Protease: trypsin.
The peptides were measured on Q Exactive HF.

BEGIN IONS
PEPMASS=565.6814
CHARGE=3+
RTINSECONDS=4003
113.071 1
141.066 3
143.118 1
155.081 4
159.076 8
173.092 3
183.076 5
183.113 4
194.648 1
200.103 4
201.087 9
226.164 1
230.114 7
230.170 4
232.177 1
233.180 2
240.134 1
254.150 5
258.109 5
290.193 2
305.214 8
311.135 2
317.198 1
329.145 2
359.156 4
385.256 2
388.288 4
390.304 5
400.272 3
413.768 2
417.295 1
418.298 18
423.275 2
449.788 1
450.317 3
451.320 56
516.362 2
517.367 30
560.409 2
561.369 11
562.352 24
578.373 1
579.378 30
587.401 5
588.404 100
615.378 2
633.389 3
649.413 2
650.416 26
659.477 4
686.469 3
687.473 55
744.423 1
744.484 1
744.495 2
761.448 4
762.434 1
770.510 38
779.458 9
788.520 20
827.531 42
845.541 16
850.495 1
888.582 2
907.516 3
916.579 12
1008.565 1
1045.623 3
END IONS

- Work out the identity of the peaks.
  451.32 is y1+ +K[TMTpro], 226.16 is y1++, 579.38 is y2+ +Q, 290.19 is y2++, 650.42 is y3+ +A, 779.46 is y4+ +E, 850.50 is y5+ +A, 907.52 is y6+ +G, 1008.57 is y7+ +T, 418.30 is b1+ +[TMTpro]-I, 517.37 is b2+ +V, 588.40 is b3+ +A, 687.47 is b4+ +V, 788.52 is b5+ +T, 845.54 is b6+ +G, 916.58 is b7+ +A, 1045.62 is b8+ +E, 561.37 is y2-H2O+, 562.35 is y2-NH3+, 633.39 is y3-NH3+, 317.20 is y3-NH3++, 761.45 is y4-H2O+, 762.43 is y4-NH3+, 770.51 is b5-H2O+, 827.53 is b6-H2O+, 390.30 is a1+, 560.41 is a3+, 659.48 is a4+, 888.58 is a7+, 141.07 is TG-H2O internal, 159.08 is TG internal, 173.09 is AE-CO internal, 183.08 is AE-H2O internal, 200.10 is AQ internal, 201.09 is AE internal, 230.11 is TGA internal, 258.11 is GAE internal, 311.14 is EAQ-H2O internal, 329.15 is EAQ internal, 359.16 is TGAE internal, 305.21 is intact tag

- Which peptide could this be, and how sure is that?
  1. [TMTpro]-IVAVTGAEAQK[TMTpro] (prob. 99%)

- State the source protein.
  Alanine--tRNA ligase, cytoplasmic (Aars1, P50475), residues 752 to 762.

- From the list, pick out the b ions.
  b1, b2, b3, b4, b5, b6, b7 and b8.

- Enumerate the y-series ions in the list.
  y1, y2, y3, y4, y5, y6 and y7.

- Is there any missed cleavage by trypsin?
  None were missed.